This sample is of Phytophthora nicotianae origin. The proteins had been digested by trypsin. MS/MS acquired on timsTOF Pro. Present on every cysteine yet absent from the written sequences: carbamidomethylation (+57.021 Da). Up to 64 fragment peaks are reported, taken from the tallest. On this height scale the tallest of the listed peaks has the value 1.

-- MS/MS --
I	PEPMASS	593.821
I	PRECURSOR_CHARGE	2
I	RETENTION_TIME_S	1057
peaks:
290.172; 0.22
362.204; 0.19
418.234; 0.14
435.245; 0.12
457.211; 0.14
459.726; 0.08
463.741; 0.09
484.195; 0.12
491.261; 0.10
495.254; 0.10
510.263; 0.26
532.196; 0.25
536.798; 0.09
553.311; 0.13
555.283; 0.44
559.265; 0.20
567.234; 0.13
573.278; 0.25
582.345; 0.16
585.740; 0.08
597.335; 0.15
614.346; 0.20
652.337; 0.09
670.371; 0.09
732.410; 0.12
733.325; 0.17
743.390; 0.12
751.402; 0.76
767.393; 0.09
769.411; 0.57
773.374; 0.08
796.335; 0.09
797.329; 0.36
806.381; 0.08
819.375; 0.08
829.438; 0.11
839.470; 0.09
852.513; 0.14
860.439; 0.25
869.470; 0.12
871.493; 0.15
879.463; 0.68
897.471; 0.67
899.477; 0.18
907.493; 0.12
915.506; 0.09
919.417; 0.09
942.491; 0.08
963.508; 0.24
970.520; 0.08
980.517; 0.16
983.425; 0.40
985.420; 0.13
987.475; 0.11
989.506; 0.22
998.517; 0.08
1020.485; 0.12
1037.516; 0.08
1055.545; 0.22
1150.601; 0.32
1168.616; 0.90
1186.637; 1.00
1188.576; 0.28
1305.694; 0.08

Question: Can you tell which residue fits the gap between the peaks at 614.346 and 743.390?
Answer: For a gap of 129.044, the match is glutamate (E), with residue mass 129.043.

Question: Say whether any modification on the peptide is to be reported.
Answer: Negative.

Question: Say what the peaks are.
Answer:
* 290.172 = y3 +TGL
* 418.234 = y4 +Q
* 614.346 = y6 +PV
* 743.390 = y7 +E
* 871.493 = y8 +K
* 573.278 = b5
* 769.411 = b7 +PV
* 897.471 = b8 +Q
* 998.517 = b9 +T
* 1055.545 = b10 +G
* 597.335 = y6-NH3
* 555.283 = b5-H2O
* 652.337 = b6-H2O
* 751.402 = b7-H2O
* 879.463 = b8-H2O
* 980.517 = b9-H2O
* 1037.516 = b10-H2O
* 869.470 = a8
* 970.520 = a9
* 1186.637 = prec

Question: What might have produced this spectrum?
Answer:
#1 ESVKEPVQTGL	high, 99%

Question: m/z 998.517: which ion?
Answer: m/z: 998.517 | Ion: b9 | Description: the first 9 residues (ESVKEPVQT), charge 1+

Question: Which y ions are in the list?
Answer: y3, y4, y6, y7 and y8.

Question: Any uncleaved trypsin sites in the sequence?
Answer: Count: 1. Location: after K4.

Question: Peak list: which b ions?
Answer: b5, b7, b8, b9 and b10.